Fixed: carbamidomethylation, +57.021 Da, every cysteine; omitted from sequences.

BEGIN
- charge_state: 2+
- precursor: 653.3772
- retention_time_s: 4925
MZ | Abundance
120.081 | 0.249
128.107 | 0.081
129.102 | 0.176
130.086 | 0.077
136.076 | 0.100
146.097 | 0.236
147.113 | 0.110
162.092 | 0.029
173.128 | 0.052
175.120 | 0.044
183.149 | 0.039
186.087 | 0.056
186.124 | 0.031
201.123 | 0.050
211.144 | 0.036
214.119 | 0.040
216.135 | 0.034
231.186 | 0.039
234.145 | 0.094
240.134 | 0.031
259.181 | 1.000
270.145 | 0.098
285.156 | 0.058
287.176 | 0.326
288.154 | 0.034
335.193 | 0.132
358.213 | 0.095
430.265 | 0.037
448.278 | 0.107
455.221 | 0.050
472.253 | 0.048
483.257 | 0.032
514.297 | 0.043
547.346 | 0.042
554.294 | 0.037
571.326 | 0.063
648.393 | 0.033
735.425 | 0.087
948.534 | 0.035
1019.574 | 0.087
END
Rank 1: (+26)-FLANVSTVLTSK (fairly high, 85%)
Modified residues: an acetaldehyde adduct on the N-terminus
Theoretical neutral mass: 1304.7340 Da
Precursor error: +4.5 ppm
Intensity explained: 87%
Bond coverage: 10 of 11
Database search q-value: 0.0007
From protein: Hemoglobin subunit alpha (HBA, P01966)
Position in protein: 129-140
Order taken from the database: F1-L2
Fragment annotation:
| m/z | ion |
|---|---|
| 147.113 | y1+ +K |
| 234.145 | y2+ +S |
| 335.193 | y3+ +T |
| 448.278 | y4+ +L |
| 547.346 | y5+ +V |
| 648.393 | y6+ +T |
| 735.425 | y7+ +S |
| 948.534 | y9+ +NV |
| 1019.574 | y10+ +A |
| 287.176 | b2+ +(+26)-FL |
| 358.213 | b3+ +A |
| 472.253 | b4+ +N |
| 571.326 | b5+ +V |
| 129.102 | y1-H2O+ |
| 130.086 | y1-NH3+ |
| 216.135 | y2-H2O+ |
| 430.265 | y4-H2O+ |
| 554.294 | b5-NH3+ |
| 146.097 | a1+ |
| 259.181 | a2+ |
| 173.128 | internal-TV-CO |
| 186.087 | internal-AN |
| 186.124 | internal-NV-CO |
| 201.123 | internal-TV |
| 214.119 | internal-NV |
| 270.145 | internal-VST-H2O |
| 285.156 | internal-ANV |
| 288.154 | internal-VST |
| 120.081 | imm(F) |

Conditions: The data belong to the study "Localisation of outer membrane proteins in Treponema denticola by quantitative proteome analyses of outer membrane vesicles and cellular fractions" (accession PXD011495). The sample was taken from Treponema denticola ATCC 35405. Sample details: strain: ATCC 35405. The digesting enzyme was trypsin. Setup: Q Exactive, HCD.